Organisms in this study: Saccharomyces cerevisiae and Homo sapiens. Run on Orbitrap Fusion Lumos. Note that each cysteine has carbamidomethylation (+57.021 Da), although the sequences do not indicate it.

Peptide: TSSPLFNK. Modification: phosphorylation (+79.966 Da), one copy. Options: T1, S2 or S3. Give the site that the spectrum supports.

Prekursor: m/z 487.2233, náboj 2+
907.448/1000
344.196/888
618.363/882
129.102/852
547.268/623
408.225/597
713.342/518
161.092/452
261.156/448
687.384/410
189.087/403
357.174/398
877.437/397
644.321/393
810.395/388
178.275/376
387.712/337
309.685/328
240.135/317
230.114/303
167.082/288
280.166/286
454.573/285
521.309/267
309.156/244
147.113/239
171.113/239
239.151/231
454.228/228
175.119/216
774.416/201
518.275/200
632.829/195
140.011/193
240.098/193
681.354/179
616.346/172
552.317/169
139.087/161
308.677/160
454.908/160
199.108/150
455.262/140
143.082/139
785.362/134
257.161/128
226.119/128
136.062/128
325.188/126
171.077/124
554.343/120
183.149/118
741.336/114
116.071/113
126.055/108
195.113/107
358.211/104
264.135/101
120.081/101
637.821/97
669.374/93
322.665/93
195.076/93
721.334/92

S3, not S2, is consistent with b2 at 189.087 and y6 at 785.362. The assignment to S3 agrees with b2 at 189.087 and y6 at 785.362, while the assignment to T1 does not. The site turns out to be S3: TSS(ph)PLFNK.

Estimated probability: 0.99
Labelled peaks: y1 at 147.11, y2 at 261.16, y3 at 408.23, y4 at 521.31, y5 at 618.36, y5(2+) at 309.69, y6 at 785.36, b2 at 189.09, y1-H2O at 129.10, y6-H3PO4 at 687.38, y6-H3PO4(2+) at 344.20, y7-H3PO4 at 774.42, y7-H3PO4(2+) at 387.71, b2-H2O at 171.08, a2 at 161.09, int(PLF) at 358.21, immonium F at 120.08